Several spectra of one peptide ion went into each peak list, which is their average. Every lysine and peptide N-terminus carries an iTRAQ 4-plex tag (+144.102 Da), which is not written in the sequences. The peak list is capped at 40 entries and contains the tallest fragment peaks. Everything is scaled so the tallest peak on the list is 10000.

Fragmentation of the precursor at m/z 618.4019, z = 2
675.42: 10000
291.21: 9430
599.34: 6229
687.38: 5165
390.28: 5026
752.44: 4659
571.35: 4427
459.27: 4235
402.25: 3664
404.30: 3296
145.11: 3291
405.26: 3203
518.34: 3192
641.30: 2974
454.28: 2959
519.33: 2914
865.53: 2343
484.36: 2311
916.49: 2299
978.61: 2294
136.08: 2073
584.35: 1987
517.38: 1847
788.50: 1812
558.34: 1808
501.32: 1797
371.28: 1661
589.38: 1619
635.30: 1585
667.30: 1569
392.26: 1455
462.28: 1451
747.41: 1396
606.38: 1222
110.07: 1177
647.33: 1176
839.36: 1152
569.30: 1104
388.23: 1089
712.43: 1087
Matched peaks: y1 +K 291.21; y2 +N 405.26; y3 +L 518.34; y5 +FS 752.44; y6 +L 865.53; y7 +L 978.61; b2 +IL 371.28; b3 +L 484.36; y2-NH3 388.23; y3-NH3 501.32; intact tag 145.11
Candidate: ILLFSLNK
Chance of being right: 99%
Molecular formula: C54[13C]6H102N12[15N]2O13; Calculated monoisotopic mass: 1234.7893 Da; Bond coverage: 6 of 7; Taxon: Plasmodium falciparum; Order taken from the database: F4-S5

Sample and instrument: Sample source (organism): Plasmodium falciparum. These are HCD spectra.